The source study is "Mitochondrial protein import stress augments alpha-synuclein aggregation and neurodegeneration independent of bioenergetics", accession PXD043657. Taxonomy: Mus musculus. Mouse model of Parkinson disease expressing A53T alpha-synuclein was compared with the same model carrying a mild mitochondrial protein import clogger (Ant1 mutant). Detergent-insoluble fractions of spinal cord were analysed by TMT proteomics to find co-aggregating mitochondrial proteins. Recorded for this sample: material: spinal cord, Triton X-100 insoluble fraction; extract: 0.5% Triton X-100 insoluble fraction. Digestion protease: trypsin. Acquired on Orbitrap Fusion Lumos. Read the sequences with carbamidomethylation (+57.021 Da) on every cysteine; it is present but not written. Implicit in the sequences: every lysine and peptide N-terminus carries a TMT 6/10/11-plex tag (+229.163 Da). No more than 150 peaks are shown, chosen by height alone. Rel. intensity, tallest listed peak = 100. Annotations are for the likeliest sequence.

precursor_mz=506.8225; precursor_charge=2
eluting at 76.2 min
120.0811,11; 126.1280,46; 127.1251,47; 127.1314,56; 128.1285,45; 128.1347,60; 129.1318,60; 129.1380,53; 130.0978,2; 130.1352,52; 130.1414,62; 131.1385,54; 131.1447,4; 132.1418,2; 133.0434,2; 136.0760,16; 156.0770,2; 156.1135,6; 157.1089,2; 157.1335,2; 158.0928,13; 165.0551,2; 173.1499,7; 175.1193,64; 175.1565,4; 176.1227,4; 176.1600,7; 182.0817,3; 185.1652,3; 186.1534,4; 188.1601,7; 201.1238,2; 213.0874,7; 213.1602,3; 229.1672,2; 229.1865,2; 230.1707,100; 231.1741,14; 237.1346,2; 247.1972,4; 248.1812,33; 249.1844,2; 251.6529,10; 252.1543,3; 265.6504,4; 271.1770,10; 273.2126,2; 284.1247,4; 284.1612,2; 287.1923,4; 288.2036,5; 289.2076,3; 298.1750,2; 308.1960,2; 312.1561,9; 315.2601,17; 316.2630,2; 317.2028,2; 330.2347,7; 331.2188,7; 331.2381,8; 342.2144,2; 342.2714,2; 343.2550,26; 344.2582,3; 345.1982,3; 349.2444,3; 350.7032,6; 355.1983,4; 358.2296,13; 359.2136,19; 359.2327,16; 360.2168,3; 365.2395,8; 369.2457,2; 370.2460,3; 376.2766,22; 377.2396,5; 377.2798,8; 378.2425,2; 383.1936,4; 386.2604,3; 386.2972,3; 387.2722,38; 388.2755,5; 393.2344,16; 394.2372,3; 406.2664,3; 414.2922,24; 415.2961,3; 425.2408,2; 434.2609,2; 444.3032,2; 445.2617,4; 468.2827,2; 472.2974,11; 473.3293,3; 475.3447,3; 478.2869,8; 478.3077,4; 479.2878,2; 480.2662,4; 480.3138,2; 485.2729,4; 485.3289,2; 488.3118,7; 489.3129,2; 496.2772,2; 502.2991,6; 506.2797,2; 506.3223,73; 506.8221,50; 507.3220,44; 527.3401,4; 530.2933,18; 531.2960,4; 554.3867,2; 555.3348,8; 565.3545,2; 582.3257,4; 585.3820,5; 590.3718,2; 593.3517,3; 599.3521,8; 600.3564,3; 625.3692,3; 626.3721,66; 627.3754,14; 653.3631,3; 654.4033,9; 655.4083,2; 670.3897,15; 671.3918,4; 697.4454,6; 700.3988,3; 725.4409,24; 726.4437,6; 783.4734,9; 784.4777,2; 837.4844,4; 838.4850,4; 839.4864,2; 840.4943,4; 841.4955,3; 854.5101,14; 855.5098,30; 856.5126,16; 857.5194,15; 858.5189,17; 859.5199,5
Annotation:
175.1193 y1
288.2036 y2
387.2722 y3
502.2991 y4
251.6529 y4++
599.3521 y5
670.3897 y6
343.2550 b1
414.2922 b2
626.3721 b4
725.4409 b5
157.1089 y1-H2O
158.0928 y1-NH3
271.1770 y2-NH3
370.2460 y3-NH3
485.2729 y4-NH3
582.3257 y5-NH3
653.3631 y6-NH3
315.2601 a1
386.2972 a2
697.4454 a5
506.8221 prec++
284.1247 internal-APD
312.1561 internal-PDV
383.1936 internal-APDV
425.2408 internal-PDVL
230.1707 tag ion
126.1280 reporter
127.1251 reporter
127.1314 reporter
128.1285 reporter
128.1347 reporter
129.1318 reporter
129.1380 reporter
130.1352 reporter
130.1414 reporter
131.1385 reporter
131.1447 reporter
132.1418 reporter isotope
176.1227 y1 isotope
231.1741 tag ion isotope
252.1543 y4++ isotope
316.2630 a1 isotope
344.2582 b1 isotope
388.2755 y3 isotope
415.2961 b2 isotope
507.3220 prec++ isotope
600.3564 y5 isotope
627.3754 b4 isotope
671.3918 y6 isotope
726.4437 b5 isotope
Best hit: IAPDVLR
Reliability: very strong, 98%
Runners-up: none close
Modified residues: only the fixed ones; Chemical formula: C43[13C]4H82N11[15N]O12; Precursor mass error: +2.4 ppm; Explained intensity: 64%; Residues whose order the peaks leave open: none